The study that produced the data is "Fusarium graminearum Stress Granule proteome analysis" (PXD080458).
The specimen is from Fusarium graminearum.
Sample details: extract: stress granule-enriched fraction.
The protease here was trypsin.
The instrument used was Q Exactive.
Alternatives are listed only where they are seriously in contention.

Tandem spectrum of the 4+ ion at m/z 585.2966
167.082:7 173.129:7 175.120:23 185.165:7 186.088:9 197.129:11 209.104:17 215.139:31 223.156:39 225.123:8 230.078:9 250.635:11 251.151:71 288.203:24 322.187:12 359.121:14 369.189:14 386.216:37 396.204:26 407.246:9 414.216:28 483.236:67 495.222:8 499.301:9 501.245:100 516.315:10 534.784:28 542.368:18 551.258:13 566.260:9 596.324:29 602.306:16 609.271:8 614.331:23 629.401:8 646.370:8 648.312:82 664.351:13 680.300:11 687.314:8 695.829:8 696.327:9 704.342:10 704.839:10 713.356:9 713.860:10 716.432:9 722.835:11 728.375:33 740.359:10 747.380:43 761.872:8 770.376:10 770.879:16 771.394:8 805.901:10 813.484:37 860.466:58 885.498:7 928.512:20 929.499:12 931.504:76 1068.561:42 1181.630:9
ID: HLYSLNANDEIHALVFS[+27.9949]PNR
Confidence: 85%
Alternatives: other, 15%
PTMs: formylation on S17
Molecular formula: C104H156N30O32
Monoisotopic mass: 2337.1502 Da
Explained intensity: 73%
Bonds covered: 14 of 19
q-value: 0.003
Measured neutral mass: 2337.157 Da
Stretches of unproven order: H1-L2, D9-I11, F16-S17, P18-N19
What each peak is: 501.245: b4 | 648.312: y5 | 931.504: y8 | 251.151: b2 | 483.236: b4-H2O | 860.466: y7 | 747.380: y6 | 1068.561: y9 | 223.156: a2 | 386.216: y3 | 728.375: b6 | 596.324: b5-H2O | 534.784: y9 2+ | 414.216: b3 | 396.204: b3-H2O | 614.331: b5 | 175.120: y1 | 209.104: internal HA | 770.879: y13 2+ isotope | 359.121: internal NDE | 369.189: y3-NH3 | 322.187: internal IHA | 704.839: b12 2+ isotope | 770.376: y13 2+ | 704.342: b12 2+ | 805.901: y14 2+ | 713.860: y12 2+ isotope | 696.327: b12-NH3 2+ isotope | 186.088: internal NA | 230.078: internal ND | 713.356: y12 2+ | 761.872: y13-NH3 2+ | 495.222: internal DEIH | 695.829: b12-NH3 2+